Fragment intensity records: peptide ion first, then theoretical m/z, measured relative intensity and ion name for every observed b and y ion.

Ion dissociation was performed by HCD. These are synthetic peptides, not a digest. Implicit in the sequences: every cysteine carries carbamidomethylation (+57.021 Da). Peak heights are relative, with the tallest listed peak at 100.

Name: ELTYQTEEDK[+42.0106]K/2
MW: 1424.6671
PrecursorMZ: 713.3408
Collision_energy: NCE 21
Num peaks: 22
147.113 17 y1
243.134 34 b2
317.218 22 y2
344.182 31 b3
432.245 19 y3
460.222 9 y7^2
507.245 7 b4
541.754 27 y8^2
561.288 25 y4
592.278 65 y9^2
635.304 13 b5
648.820 6 y10^2
690.330 37 y5
736.351 5 b6
791.378 100 y6
865.394 3 b7
919.437 62 y7
994.436 2 b8
1082.500 44 y8
1109.463 4 b9
1183.548 45 y9
1279.569 4 b10

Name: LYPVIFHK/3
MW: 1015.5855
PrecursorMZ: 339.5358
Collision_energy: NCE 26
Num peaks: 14
147.113 19 y1
216.124 2 y3^2
272.666 2 y4^2
277.155 21 b2
284.172 51 y2
322.200 1 y5^2
370.726 100 y6^2
374.207 6 b3
431.240 43 y3
452.258 7 y7^2
473.276 3 b4
544.324 90 y4
643.393 72 y5
740.445 13 y6

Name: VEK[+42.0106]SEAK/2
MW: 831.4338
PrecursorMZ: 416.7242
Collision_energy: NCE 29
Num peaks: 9
147.113 37 y1
218.150 32 y2
229.118 23 b2
302.669 4 y5^2
347.193 4 y3
399.224 16 b3
434.225 38 y4
604.330 100 y5
733.373 95 y6

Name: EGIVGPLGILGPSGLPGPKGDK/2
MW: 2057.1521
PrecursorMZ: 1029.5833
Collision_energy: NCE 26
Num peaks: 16
300.155 11 b3
698.383 78 y7
801.964 44 y17^2
830.475 100 y18^2
836.488 22 b9
880.009 56 y19^2
949.572 33 b10
1006.593 11 b11
1052.573 33 y11
1109.595 78 y12
1222.679 67 y13
1335.763 11 y14
1360.783 22 b15
1392.785 33 y15
1602.921 22 y17
1659.943 33 y18

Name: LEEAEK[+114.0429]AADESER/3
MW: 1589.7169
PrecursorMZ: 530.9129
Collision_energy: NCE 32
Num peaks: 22
175.119 10 y1
243.134 52 b2
304.162 3 y2
318.135 1 y5^2
372.177 14 b3
391.194 25 y3
443.214 16 b4
510.241 21 y8^2
520.236 44 y4
572.256 7 b5
574.763 5 y9^2
610.281 12 y10^2
635.263 72 y5
674.802 6 y11^2
706.300 96 y6
739.324 7 y12^2
777.337 100 y7
814.394 2 b6
885.431 2 b7
1019.475 18 y8
1148.518 6 y9
1219.555 4 y10

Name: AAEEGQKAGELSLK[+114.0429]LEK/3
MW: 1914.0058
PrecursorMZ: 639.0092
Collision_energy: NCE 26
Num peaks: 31
143.081 100 b2
147.113 28 y1
272.124 37 b3
276.155 20 y2
357.674 2 b7^2
372.734 4 y5^2
389.239 29 y3
401.167 19 b4
416.250 17 y6^2
458.188 4 b5
472.792 13 y7^2
486.225 14 b10^2
542.767 7 b11^2
565.824 3 y9^2
631.377 46 y4
665.390 10 y11^2
714.342 7 b7
729.420 4 y12^2
744.461 33 y5
757.930 31 y13^2
785.379 7 b8
822.452 29 y14^2
831.493 71 y6
842.400 6 b9
886.973 18 y15^2
944.578 13 y7
971.443 27 b10
1084.527 7 b11
1130.642 8 y9
1171.559 3 b12
1201.679 6 y10